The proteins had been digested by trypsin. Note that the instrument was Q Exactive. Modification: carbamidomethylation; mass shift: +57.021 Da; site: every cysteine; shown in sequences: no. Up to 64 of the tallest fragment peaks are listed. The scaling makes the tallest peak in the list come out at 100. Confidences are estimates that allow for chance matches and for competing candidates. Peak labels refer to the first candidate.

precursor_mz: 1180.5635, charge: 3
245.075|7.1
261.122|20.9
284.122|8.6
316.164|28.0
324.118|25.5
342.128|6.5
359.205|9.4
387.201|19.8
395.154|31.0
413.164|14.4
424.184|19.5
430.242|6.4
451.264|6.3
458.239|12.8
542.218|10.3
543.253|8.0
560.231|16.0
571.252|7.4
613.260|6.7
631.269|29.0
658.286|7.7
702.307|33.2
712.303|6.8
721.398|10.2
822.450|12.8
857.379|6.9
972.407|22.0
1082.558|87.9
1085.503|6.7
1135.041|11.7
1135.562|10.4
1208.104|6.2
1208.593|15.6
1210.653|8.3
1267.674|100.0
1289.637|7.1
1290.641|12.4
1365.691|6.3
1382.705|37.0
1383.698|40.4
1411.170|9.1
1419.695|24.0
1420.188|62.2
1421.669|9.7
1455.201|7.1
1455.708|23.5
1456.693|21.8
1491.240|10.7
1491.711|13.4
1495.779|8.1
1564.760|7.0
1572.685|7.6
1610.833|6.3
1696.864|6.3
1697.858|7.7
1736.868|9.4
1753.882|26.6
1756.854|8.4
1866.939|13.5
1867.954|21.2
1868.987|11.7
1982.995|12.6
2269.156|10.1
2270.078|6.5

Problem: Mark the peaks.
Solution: y11+ = 1267.67; y9+ = 1082.56; y25++ M+1 = 1420.19; y12+ M+1 = 1383.70; y12+ = 1382.71; b7+ = 702.31; b4-H2O+ = 395.15; b6+ = 631.27; internal-PAF = 316.16; y16+ = 1753.88; b3-H2O+ = 324.12; y25++ = 1419.70; y26++ M+1 = 1455.71; y17+ M+1 = 1867.95; internal-PY = 261.12; internal-PAFA = 387.20; internal-PYY = 424.18; b5+ = 560.23; b4+ = 413.16; y17+ = 1866.94; internal-PAFAA = 458.24; y7+ = 822.45; b5-H2O+ = 542.22; y6+ = 721.40; y16-NH3+ = 1736.87; y25-NH3++ = 1411.17; internal-DPA = 284.12; y10+ = 1210.65; y13+ = 1495.78; y15+ M+1 = 1697.86; internal-PYYFS = 658.29; internal-PYYF = 571.25; b2+ = 245.08; y23++ = 1289.64; y26++ = 1455.20; b6-H2O+ = 613.26; b3+ = 342.13; y3+ = 451.26; y12-NH3+ = 1365.69; y15+ = 1696.86; y22++ = 1208.10

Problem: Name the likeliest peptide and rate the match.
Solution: EDPAFAAPYYFSAQDIGSNLN(+0.98)GKPYTGNVLYR
Conf.: very strong, 99%